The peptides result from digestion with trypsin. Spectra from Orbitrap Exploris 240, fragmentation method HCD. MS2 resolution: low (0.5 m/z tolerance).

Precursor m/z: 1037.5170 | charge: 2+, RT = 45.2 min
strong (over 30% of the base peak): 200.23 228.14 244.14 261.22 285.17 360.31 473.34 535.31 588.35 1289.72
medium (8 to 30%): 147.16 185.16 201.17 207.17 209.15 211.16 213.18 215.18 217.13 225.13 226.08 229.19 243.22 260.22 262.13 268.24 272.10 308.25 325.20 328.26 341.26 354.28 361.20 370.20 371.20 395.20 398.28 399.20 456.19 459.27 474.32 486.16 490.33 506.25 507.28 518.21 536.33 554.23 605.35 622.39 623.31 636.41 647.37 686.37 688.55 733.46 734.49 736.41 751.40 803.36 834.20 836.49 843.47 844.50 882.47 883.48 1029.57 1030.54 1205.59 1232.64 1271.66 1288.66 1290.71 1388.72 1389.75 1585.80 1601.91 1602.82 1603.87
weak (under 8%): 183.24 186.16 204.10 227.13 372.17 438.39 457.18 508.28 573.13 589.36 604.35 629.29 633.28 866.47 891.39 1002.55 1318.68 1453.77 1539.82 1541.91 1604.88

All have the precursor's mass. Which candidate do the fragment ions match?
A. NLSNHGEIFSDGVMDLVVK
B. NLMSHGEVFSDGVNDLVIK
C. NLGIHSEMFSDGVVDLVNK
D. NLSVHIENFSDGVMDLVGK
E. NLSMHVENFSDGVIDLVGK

C (NLGIHSEMFSDGVVDLVNK). A count of matched b and y ions gives 10 for A, 5 for B, 17 for C, 4 for D and 5 for E.

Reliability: 0.99
Assignments: 147.16 -> y(1) | 200.23 -> a(2) | 211.16 -> b(2)-NH3 | 228.14 -> b(2) | 243.22 -> y(2)-H2O | 244.14 -> y(2)-NH3 | 261.22 -> y(2) | 268.24 -> b(3)-NH3 | 285.17 -> b(3) | 360.31 -> y(3) | 361.20 -> y(3) 13C | 370.20 -> a(4) | 398.28 -> b(4) | 473.34 -> y(4) | 474.32 -> y(4) 13C | 507.28 -> a(5) | 518.21 -> b(5)-NH3 | 535.31 -> b(5) | 588.35 -> y(5) | 589.36 -> y(5) 13C | 604.35 -> b(6)-H2O | 605.35 -> b(6)-NH3 | 622.39 -> b(6) | 733.46 -> b(7)-H2O | 734.49 -> b(7)-H2O 13C | 751.40 -> b(7) | 843.47 -> y(8) | 882.47 -> b(8) | 1029.57 -> b(9) | 1271.66 -> b(12)-NH3 | 1288.66 -> b(12) | 1539.82 -> y(14)